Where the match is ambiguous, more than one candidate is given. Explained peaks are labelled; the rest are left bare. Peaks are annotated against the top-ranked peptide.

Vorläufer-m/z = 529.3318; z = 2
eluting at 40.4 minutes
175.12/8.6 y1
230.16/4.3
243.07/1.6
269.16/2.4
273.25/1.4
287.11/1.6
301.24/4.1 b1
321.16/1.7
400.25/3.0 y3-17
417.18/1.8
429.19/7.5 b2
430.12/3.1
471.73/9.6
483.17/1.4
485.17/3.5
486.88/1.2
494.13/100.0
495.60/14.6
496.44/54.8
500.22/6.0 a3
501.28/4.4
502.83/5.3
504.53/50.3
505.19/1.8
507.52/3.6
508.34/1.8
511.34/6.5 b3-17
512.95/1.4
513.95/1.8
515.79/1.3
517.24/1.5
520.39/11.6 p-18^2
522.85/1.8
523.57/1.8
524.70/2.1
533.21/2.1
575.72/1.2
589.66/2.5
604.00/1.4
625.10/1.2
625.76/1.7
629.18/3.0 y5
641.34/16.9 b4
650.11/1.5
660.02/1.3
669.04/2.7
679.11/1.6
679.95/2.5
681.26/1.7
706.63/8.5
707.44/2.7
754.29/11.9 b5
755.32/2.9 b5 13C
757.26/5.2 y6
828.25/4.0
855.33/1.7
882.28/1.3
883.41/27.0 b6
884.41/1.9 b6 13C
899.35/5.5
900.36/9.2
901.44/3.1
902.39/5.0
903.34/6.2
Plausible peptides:
1. (tmt)-AQVLLER (good)
Molecular formula: C44[13C]4H85N12[15N]O13
Intensity explained: 25%
Cleavages seen: 5 of 6

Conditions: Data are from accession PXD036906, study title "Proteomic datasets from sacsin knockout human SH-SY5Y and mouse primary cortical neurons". Species of origin: Mus musculus. The protease here was trypsin. Fragmentation technique: CID. The fragment scans are low resolution (about ±0.5 m/z).